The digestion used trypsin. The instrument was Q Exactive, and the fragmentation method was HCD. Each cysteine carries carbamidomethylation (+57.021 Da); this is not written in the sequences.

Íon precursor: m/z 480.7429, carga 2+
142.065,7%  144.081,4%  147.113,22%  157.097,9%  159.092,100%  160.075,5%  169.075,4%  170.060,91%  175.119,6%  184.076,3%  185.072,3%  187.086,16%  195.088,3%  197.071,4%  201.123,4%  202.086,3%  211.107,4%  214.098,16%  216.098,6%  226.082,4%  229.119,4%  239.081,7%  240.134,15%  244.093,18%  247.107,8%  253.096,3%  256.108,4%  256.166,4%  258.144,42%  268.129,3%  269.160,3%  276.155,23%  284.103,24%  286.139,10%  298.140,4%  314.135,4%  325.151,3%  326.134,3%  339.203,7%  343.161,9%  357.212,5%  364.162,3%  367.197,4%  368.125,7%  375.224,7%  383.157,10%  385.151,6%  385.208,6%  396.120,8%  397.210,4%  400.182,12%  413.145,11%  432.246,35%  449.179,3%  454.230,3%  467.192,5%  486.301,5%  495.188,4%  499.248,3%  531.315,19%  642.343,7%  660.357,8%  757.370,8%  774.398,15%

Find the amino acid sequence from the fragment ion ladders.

Precursor m/z = 480.7429, charge = 2+, neutral mass = 959.471 Da.

y series, C-terminal residue first, counted from water plus a proton (19.018):
y1 147.113: +128.095 = K
y2 276.155: +129.042 = E
y3 375.224: +99.069 = V
y4 432.246: +57.022 = G
y5 531.315: +99.069 = V
y6 660.357: +129.042 = E
y7 774.398: +114.041 = N
Mass difference, last y ion to MH+: 186.08 = W

The matching sequence is WNEVGVEK, which has a calculated mass of 959.471 Da.

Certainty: very strong, 99%
Ions assigned:
147.11	y1
157.10	internal VG
159.09	imm W
201.12	internal EV-CO
211.11	internal EV-H2O
216.10	internal NE-CO
226.08	internal NE-H2O
229.12	internal EV
244.09	internal NE
256.17	internal VGV
258.14	y2-H2O
268.13	internal EVG-H2O
276.16	y2
284.10	b2-NH3
286.14	internal EVG
325.15	internal NEV-H2O
343.16	internal NEV
357.21	y3-H2O
375.22	y3
385.21	internal EVGV
400.18	internal NEVG
413.15	b3-NH3
432.25	y4
531.32	y5
642.34	y6-H2O
660.36	y6
757.37	y7-NH3
774.40	y7